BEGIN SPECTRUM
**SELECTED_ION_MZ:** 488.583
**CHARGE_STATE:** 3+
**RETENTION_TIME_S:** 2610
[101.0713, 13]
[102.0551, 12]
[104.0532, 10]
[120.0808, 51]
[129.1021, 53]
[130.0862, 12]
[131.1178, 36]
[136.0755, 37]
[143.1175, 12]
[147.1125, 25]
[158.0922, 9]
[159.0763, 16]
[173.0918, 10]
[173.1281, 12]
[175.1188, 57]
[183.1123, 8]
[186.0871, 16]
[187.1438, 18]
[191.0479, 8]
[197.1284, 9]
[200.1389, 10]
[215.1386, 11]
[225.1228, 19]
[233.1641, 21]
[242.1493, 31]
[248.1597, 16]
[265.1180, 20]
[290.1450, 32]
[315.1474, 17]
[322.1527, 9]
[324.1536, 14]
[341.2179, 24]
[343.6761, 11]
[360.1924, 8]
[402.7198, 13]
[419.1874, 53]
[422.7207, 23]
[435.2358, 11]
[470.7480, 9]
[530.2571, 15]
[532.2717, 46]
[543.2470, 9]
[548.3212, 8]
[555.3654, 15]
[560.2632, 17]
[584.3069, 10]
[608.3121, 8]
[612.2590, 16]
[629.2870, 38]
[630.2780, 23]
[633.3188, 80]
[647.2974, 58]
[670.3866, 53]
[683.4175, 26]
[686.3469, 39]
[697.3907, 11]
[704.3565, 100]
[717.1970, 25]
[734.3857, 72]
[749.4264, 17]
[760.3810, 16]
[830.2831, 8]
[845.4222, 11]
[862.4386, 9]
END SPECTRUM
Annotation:
175.1188: y1 +R
290.1450: y2 +D
419.1874: y3 +E
532.2717: y4 +L
633.3188: y5 +T
704.3565: y6 +A
173.0918: b3^2+ +KDT
560.2632: b5 +TN
647.2974: b6 +S
324.1536: b6^2+
760.3810: b7 +L
158.0922: y1-NH3
686.3469: y6-H2O
343.6761: y6-H2O^2+
629.2870: b6-H2O
630.2780: b6-NH3
315.1474: b6-H2O^2+
187.1438: int(TL-CO)
197.1284: int(TL-H2O)
215.1386: int(TL)
102.0551: imm. E
Best hit: KDTTNSLATLEDR
Probability correct: 0.99
Mods: none | Formula: C59H102N18O25 | Bond coverage: 9 of 12 | Measured neutral mass: 1462.727 Da | Residues the ladder does not order: K1-T3, T4-N5

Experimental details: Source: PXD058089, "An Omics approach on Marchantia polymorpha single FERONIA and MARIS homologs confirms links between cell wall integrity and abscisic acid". Origin (species): Marchantia polymorpha. Sample details: run type: fraction series; material: thallus with rhizoids; pooled conditions: Tak-1, Tak-2, Mpfer-1, Mpmri-1; extract: strong cation exchange fractionation; fraction: SCX fraction 7. Enzymatic digestion was performed using trypsin. MS instrument: Q Exactive Plus | fragmentation: HCD.